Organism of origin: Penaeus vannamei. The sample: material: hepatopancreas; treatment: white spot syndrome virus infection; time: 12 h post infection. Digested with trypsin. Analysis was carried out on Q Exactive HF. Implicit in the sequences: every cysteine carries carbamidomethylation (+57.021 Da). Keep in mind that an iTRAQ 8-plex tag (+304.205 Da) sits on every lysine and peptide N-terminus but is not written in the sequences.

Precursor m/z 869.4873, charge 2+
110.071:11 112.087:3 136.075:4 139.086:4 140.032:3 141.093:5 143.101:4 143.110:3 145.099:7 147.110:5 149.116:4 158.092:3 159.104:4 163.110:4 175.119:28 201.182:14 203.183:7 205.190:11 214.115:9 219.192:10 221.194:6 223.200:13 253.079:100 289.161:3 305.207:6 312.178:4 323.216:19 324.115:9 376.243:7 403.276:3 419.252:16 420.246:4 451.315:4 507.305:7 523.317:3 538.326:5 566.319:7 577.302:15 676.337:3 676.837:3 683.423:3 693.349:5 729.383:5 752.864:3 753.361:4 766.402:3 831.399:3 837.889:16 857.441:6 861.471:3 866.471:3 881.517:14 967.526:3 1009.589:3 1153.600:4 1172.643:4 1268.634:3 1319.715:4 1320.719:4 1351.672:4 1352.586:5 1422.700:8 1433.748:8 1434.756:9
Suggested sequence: NFYQPTPVVVNR
Certainty: confident, 99%
Could also be: none
Modifications: only the fixed ones; Chemical formula: C73[13C]7H124N21[15N]O21; Calculated mass: 1736.9517 Da; Explained intensity: 22%; Bond coverage: 7 of 11; Precursor neutral mass: 1736.960 Da
Marked peaks:
imm(R-NH3) 112.087
imm(Y) 136.075
y1-NH3 158.092
y1 175.119
y2 289.161
b1 419.252
a2 538.326
b2 566.319
y6 683.423
b3 729.383
b4 857.441
y8 881.517
y9 1009.589
y10 1172.643
y11 1319.715
y11 M+1 1320.719